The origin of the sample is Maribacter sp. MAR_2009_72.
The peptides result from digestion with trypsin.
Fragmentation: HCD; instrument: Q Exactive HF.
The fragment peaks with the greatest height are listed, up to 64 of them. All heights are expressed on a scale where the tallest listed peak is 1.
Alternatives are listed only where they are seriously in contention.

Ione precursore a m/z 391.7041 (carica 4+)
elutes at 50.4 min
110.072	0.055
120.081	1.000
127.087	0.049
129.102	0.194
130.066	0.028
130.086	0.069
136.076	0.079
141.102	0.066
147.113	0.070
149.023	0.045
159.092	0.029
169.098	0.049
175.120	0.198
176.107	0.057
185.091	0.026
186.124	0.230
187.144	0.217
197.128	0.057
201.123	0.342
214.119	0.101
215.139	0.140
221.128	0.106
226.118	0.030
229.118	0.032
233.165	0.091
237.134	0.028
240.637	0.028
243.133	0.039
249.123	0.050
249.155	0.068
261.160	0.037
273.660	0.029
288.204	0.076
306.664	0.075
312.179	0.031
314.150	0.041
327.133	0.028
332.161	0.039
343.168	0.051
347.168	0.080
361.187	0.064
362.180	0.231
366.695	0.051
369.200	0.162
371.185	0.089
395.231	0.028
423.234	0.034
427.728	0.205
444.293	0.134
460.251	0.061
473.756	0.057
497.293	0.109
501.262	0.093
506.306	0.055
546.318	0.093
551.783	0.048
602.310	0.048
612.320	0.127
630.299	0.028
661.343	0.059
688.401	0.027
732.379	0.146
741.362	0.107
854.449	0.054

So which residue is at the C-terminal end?
It is arginine (R).

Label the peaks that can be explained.
y(1) (175.120); y(2) (312.179); y(3) (369.200); y(4) (497.293); y(5) (612.320); y(5)++ (306.664); y(6) (741.362); y(6)++ (371.185); y(7) (854.449); y(7)++ (427.728); y(8)++ (501.262); y(9)++ (551.783); y(10)++ (602.310); b(2) (214.119); b(3) (361.187); y(4)-NH3++ (240.637); y(6)-H2O++ (362.180); a(2) (186.124); internal-LE-CO (215.139); internal-FT-CO (221.128); internal-FL-CO (233.165); internal-LE (243.133); internal-FT (249.123); internal-FL (261.160); imm H (110.072); imm F (120.081)

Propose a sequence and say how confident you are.
NVFTTFLEDKGHR
Confidence: 99%